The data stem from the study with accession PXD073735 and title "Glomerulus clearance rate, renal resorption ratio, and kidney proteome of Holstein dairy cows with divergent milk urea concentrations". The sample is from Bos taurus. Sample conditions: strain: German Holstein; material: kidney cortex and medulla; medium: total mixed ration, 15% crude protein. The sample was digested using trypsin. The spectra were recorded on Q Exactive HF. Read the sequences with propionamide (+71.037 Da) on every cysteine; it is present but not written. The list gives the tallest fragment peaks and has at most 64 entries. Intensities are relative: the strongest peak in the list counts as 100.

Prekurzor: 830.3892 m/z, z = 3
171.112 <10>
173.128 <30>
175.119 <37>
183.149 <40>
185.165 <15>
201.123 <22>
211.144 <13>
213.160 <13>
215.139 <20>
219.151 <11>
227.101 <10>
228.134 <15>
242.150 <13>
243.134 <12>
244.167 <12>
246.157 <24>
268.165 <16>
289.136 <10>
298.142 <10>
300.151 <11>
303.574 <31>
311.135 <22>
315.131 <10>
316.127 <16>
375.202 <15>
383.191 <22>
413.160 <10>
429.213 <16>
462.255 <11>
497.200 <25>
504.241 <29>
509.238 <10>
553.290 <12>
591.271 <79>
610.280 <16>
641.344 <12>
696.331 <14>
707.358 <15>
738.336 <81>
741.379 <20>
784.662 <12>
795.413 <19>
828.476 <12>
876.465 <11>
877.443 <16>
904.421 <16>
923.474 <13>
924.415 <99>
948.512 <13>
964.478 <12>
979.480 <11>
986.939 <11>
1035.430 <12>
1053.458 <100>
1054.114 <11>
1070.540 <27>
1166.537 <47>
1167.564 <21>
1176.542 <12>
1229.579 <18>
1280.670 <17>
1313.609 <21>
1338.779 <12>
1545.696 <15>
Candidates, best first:
* EAQGEILYSANFLEWFSEEAR [99%]
Modified residues: none | Precursor mass error: -3.6 ppm | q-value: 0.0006 | Protein match: Succinate-semialdehyde dehydrogenase (ALDH5A1, A0AAA9TXM1) | Position in protein: 143-163 | Species: Bos taurus | Measured neutral mass: 2488.146 Da | Order taken from the database: E1-L7, Y8-N11
Interpreted peaks:
| m/z | ion |
|---|---|
| 175.119 | y1+ |
| 215.139 | int EI-CO |
| 243.134 | int EI |
| 246.157 | y2+ |
| 300.151 | int GEI |
| 311.135 | b3-H2O+ |
| 315.131 | int QGE |
| 316.127 | int EW |
| 375.202 | y3+ |
| 429.213 | int LEW |
| 497.200 | b5-H2O+ |
| 504.241 | y4+ |
| 591.271 | y5+ |
| 610.280 | b6-H2O+ |
| 738.336 | y6+ |
| 741.379 | b7+ |
| 924.415 | y7+ |
| 979.480 | y16-NH3++ |
| 1053.458 | y8+ |
| 1166.537 | y9+ |
| 1176.542 | b11+ |
| 1313.609 | y10+ |